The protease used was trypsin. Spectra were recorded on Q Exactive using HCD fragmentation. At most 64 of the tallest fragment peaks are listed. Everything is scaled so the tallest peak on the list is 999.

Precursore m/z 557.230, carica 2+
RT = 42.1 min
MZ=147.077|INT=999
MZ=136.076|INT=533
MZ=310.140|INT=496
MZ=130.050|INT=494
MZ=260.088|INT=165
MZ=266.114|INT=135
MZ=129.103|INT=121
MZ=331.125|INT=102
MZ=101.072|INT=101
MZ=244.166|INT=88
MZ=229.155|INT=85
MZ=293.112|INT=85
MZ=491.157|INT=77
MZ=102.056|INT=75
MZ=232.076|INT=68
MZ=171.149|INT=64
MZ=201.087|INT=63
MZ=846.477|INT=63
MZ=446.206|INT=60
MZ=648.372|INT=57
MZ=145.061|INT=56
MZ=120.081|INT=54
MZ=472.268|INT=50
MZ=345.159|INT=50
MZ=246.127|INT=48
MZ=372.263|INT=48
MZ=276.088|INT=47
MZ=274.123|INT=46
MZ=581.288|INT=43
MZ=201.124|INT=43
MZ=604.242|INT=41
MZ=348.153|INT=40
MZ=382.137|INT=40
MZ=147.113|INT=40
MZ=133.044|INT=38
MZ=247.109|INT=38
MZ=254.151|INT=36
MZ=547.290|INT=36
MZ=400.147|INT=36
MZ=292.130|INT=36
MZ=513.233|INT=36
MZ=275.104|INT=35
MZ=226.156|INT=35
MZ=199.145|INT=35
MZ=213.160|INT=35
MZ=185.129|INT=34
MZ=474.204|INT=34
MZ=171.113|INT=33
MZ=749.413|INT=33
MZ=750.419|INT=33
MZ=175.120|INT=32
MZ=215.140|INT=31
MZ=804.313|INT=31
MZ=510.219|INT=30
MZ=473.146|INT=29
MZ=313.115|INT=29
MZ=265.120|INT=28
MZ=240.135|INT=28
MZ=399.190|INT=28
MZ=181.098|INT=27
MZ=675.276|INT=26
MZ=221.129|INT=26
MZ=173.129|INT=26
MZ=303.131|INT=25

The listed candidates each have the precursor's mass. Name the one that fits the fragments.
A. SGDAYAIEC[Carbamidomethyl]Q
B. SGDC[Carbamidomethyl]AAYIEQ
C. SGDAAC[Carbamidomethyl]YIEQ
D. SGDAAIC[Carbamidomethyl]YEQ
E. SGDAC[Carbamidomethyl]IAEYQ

Answer: E

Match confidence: very high, 99%
Fragment ions: Imm-Q = 101.072, Imm-E = 102.056, y1-NH3 = 130.050, Imm-C(cam) = 133.044, Imm-Y = 136.076, b2 = 145.061, y1 = 147.077, int. IA = 185.129, int. AE = 201.087, int. AC[Carbamidomethyl] = 232.076, int. C[Carbamidomethyl]I-CO = 246.127, b3 = 260.088, int. C[Carbamidomethyl]I = 274.123, y2-H2O = 292.130, y2-NH3 = 293.112, a4 = 303.131, y2 = 310.140, b4-H2O = 313.115, b4 = 331.125, int. AC[Carbamidomethyl]I = 345.159, b5-H2O = 473.146, int. C[Carbamidomethyl]IAE = 474.204, b5 = 491.157, y4 = 510.219, b6 = 604.242, b7 = 675.276, b8 = 804.313